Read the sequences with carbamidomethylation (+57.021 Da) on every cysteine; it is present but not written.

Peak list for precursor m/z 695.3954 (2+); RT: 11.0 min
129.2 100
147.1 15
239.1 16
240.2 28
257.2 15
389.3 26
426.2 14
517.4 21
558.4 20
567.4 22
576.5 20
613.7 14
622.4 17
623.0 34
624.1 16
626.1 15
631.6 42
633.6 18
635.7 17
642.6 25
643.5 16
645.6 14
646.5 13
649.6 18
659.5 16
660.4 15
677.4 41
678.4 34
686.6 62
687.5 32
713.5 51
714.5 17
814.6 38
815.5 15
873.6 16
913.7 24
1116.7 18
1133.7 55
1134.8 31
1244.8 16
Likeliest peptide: KQGYVTPVKNQK (confidence 99%)
Mods: none
Monoisotopic mass: 1388.7776 Da
Mass error: -1.0 ppm
Bond coverage: 8 of 11
Observed mass: 1388.776 Da
Order not shown by the fragments: G3-Y4, P7-V8, N10-Q11
Marked peaks: 147.1 -> y1 +K; 389.3 -> y3 +NQ; 517.4 -> y4 +K; 713.5 -> y6 +PV; 814.6 -> y7 +T; 913.7 -> y8 +V; 1133.7 -> y10 +GY; 567.4 -> y10^2; 631.6 -> y11^2 +Q; 257.2 -> b2 +KQ; 576.5 -> b5 +GYV; 677.4 -> b6 +T; 873.6 -> b8 +PV; 129.2 -> y1-H2O; 1116.7 -> y10-NH3; 1244.8 -> y11-NH3; 240.2 -> b2-NH3; 659.5 -> b6-H2O; 622.4 -> b11^2 or y11-H2O^2; 686.6 -> parent-H2O^2; 714.5 -> y6 iso1; 815.5 -> y7 iso1; 1134.8 -> y10 iso1

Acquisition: Organism(s): Exaiptasia diaphana. Sample conditions: material: host tissue fraction (symbionts removed). For digestion, trypsin was used. The mass spectrometer used was Orbitrap Fusion Lumos, with HCD as the fragmentation method. The fragment scans are low resolution (about ±0.5 m/z).